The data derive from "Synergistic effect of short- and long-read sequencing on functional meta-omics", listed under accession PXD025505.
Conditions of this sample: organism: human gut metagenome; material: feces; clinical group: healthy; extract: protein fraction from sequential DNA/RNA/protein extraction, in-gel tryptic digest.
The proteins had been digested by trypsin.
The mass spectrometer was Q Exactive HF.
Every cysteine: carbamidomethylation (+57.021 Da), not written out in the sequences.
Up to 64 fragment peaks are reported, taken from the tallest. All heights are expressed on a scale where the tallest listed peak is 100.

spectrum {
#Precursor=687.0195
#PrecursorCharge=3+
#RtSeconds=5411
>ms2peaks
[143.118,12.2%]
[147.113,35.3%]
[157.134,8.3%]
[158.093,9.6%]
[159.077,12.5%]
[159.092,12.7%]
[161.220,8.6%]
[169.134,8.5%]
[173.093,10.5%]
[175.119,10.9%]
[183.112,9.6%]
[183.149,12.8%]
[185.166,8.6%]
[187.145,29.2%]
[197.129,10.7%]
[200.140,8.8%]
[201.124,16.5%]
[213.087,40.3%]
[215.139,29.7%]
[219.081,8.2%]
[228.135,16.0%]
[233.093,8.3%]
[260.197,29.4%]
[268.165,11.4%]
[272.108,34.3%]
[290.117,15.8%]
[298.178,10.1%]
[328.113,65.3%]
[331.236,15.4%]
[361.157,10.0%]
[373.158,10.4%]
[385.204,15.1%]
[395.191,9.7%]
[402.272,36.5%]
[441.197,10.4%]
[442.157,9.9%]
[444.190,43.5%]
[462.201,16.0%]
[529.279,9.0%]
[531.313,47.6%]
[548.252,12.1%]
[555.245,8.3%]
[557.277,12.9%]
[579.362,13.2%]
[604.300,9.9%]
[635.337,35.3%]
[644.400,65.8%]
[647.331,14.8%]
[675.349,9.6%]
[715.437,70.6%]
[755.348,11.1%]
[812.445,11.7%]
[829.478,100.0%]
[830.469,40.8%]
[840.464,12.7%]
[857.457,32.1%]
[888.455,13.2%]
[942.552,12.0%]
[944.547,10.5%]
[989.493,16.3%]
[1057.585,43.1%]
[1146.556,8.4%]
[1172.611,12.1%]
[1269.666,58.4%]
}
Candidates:
#1 ASMATITNPDDLNALEAALK, 0.99
Modifications: none; Chemical formula: C87H147N23O32S; Theoretical neutral mass: 2058.0303 Da; Precursor mass error: +3.1 ppm; Bonds covered: 16 of 19; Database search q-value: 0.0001; Precursor neutral mass: 2058.037 Da; Stretches of unproven order: A1-S2, I6-N8
Interpreted peaks: 147.113 (y1+) | 159.077 (b2+) | 173.093 (int AT) | 187.145 (int TI-CO) | 197.129 (int TI-H2O) | 200.140 (int LN-CO) | 213.087 (int PD) | 215.139 (int TI) | 219.081 (int SM) | 228.135 (int LN) | 260.197 (y2+) | 272.108 (b3-H2O+) | 290.117 (b3+) | 328.113 (int PDD) | 331.236 (y3+) | 361.157 (b4+) | 402.272 (y4+) | 441.197 (int PDDL) | 442.157 (int NPDD) | 444.190 (b5-H2O+) | 462.201 (b5+) | 531.313 (y5+) | 555.245 (int PDDLN) | 557.277 (b6-H2O+) | 635.337 (y12++) | 644.400 (y6+) | 715.437 (y7+) | 812.445 (y8-NH3+) | 829.478 (y8+) | 942.552 (y9+) | 1057.585 (y10+) | 1172.611 (y11+) | 1269.666 (y12+)